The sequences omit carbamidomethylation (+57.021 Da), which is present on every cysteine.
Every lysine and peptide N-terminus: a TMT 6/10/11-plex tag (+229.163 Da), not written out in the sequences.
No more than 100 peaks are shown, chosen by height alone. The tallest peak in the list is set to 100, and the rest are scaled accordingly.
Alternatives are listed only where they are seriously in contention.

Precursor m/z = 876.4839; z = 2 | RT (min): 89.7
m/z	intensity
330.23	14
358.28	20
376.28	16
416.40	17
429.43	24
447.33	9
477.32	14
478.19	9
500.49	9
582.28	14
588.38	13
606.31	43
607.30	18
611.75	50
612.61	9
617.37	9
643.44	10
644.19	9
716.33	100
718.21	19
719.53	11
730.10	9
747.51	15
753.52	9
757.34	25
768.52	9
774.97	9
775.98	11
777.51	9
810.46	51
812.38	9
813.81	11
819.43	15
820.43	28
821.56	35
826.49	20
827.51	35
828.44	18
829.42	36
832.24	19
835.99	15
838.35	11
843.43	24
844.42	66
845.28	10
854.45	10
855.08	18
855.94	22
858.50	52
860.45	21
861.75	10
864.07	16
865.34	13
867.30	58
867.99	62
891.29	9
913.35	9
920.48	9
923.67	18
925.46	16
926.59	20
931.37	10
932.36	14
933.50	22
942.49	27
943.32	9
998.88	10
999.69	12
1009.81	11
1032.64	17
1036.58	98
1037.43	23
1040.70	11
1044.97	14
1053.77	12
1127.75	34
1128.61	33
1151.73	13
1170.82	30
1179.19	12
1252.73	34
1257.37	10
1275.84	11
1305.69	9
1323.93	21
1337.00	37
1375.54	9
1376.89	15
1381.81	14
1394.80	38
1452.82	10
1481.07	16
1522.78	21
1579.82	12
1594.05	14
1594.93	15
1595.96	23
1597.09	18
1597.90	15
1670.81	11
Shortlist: {"QAATDLLGGNPNVPR": "99%"}
PTMs: only the fixed ones
Chemical formula: C72[13C]4H127N22[15N]O24
Bond coverage: 10 of 14
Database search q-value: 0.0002
Source protein: Conserved oligomeric Golgi complex subunit 8 (PAPYR_9072, A0ABQ8U977)
Protein positions: 228-242
Neutral mass: 1750.953 Da
Peak assignments: 582.28: y5; 753.52: y7; 810.46: y8; 923.67: y9; 1036.58: y10; 1151.73: y11; 1252.73: y12; 1323.93: y13; 1394.80: y14; 358.28: b1; 429.43: b2; 500.49: b3; 716.33: b5; 829.42: b6; 942.49: b7; 999.69: b8; 1170.82: b10; 1381.81: b12; 1305.69: y13-H2O; 812.38: b6-NH3; 925.46: b7-NH3; 330.23: a1; 867.30: precursor-H2O(2+); 943.32: b7 13C; 1037.43: y10 13C

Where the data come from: The sample derives from Paratrimastix pyriformis. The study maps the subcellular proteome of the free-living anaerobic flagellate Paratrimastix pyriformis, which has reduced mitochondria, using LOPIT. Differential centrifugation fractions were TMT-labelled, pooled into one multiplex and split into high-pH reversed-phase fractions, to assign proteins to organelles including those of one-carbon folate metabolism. The sample: material: cells; tmt channels: differential centrifugation subcellular fractions (LOPIT). Enzyme used for proteolysis: trypsin. Which instrument and fragmentation? Orbitrap Fusion and CID. Fragment tolerance: 0.5 m/z.